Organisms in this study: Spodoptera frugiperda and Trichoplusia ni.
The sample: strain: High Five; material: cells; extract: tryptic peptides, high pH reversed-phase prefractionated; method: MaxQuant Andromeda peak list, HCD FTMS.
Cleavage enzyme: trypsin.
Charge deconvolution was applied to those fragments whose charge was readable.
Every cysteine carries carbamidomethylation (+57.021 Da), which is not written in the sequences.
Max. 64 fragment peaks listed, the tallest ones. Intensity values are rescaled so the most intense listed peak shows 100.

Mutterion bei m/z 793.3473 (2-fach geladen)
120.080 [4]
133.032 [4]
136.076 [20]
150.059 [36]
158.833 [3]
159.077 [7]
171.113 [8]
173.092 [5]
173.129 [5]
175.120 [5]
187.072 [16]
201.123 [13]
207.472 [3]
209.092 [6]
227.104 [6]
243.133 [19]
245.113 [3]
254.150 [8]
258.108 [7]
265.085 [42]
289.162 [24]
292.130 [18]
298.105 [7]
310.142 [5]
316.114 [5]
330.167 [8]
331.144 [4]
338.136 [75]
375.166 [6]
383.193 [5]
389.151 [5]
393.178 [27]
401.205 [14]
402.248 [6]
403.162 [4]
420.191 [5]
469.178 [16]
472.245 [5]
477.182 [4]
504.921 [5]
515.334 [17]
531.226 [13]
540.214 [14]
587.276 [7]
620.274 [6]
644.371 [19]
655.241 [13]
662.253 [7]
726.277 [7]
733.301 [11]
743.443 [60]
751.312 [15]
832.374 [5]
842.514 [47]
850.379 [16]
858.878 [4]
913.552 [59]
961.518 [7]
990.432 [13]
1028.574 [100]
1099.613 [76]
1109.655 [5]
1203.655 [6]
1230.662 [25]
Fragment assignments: y1 = 150.059, y2 = 265.085, b2 = 187.072, b3 = 258.108, b7 = 751.312, b8 = 850.379, b4-H2O = 403.162, b5-H2O = 531.226, b6-H2O = 662.253, b7-H2O = 733.301, b8-H2O = 832.374, b10-H2O = 990.432, a2 = 159.077, int(GAY) = 292.130, int(EAD-H2O) = 298.105, int(EAD) = 316.114, int(SLE) = 330.167, int(QMA) = 331.144, int(ASLE) = 401.205, int(GAYQ) = 420.191, Y immonium = 136.076
Proposed peptide: EGAYQMAVASLEADM
Certainty: 90%
Modified residues: none
Monoisotopic mass: 1584.6800 Da
Precursor error: +0.0 ppm
Intensity explained: 27%
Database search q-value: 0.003
Species: Trichoplusia ni
Residues the ladder does not order: E1-G2, Y4-A7, A9-A13